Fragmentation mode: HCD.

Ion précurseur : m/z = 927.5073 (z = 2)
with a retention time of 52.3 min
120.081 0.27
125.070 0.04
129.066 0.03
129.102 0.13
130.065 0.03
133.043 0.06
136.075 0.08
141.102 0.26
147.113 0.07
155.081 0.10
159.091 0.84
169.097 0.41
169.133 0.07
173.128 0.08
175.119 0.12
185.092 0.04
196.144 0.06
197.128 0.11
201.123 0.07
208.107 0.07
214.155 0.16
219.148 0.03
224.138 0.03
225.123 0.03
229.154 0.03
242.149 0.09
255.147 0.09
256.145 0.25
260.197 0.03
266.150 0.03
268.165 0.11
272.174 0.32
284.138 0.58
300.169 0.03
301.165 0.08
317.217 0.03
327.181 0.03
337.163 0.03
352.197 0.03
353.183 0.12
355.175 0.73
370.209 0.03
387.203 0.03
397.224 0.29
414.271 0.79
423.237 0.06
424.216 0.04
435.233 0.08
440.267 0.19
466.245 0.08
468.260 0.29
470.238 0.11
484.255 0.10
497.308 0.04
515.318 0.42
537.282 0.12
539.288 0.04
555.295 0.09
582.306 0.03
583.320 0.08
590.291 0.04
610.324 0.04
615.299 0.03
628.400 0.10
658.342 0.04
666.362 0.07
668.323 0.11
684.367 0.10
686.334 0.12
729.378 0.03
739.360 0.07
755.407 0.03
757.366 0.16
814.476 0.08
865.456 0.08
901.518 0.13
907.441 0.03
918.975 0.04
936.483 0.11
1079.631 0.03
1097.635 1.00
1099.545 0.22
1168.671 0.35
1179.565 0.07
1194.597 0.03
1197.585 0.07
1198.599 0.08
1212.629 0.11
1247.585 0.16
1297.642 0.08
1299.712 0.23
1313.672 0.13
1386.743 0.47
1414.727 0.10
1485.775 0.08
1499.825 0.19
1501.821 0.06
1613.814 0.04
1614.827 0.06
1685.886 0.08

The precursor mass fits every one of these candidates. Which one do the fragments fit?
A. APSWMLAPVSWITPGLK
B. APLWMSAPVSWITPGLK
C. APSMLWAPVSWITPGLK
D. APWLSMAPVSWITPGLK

D = APWLSMAPVSWITPGLK.

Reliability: 0.99
Assigned peaks: 1097.635 = y10+, 159.091 = imm W, 414.271 = y4+, 355.175 = b3+, 284.138 = int. PW, 1386.743 = y13+, 515.318 = y5+, 169.097 = b2+, 1168.671 = y11+, 272.174 = int. WL-CO, 468.260 = b4+, 397.224 = int. PWL, 141.102 = a2+, 256.145 = int. PW-CO, 1299.712 = y12+, 440.267 = a4+, 1499.825 = y14+, 757.366 = b7+, 129.102 = y1-H2O+, 901.518 = y8+, 686.334 = b6+, 537.282 = b5-H2O+, 197.128 = int. PV, 668.323 = b6-H2O+, 268.165 = int. APV, 470.238 = int. PVSW, 684.367 = int. PVSWIT, 628.400 = y6+, 155.081 = int. PG, 484.255 = int. PWLS, 555.295 = b5+, 583.320 = int. PVSWI, 1685.886 = y15+, 173.128 = int. LS-CO, 814.476 = y7+, 739.360 = b7-H2O+, 169.133 = int. PV-CO, 147.113 = y1+, 201.123 = int. LS, 497.308 = y5-H2O+, 615.299 = int. PWLSM, 300.169 = int. WL, 729.378 = a7+, 1079.631 = y10-H2O+, 337.163 = b3-H2O+, 317.217 = y3+, 387.203 = int. WLS, 260.197 = y2+, 327.181 = a3+